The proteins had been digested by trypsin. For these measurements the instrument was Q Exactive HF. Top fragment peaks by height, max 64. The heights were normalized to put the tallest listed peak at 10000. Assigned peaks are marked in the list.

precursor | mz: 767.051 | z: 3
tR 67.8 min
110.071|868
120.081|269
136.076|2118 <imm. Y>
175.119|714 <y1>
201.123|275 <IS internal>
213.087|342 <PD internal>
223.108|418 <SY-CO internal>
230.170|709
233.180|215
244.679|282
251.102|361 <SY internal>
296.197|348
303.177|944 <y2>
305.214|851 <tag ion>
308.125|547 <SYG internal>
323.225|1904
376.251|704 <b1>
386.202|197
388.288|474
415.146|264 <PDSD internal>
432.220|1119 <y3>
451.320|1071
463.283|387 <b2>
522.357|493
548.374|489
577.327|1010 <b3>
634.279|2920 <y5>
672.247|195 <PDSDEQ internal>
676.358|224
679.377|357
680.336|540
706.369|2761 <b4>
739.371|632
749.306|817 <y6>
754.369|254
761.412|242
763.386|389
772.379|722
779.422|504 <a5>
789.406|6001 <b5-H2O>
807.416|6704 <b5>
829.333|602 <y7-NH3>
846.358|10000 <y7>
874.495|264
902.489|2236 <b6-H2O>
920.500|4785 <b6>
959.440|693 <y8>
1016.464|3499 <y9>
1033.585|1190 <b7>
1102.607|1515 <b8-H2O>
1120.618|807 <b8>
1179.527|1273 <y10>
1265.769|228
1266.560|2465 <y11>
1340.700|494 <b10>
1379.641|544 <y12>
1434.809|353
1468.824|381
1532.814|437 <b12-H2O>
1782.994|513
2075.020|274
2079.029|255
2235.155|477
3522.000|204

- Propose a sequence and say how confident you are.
  [TMTpro]-ASNETLISYGIPDSDEQR
Match probability: 0.99
Lower-ranked matches: nothing close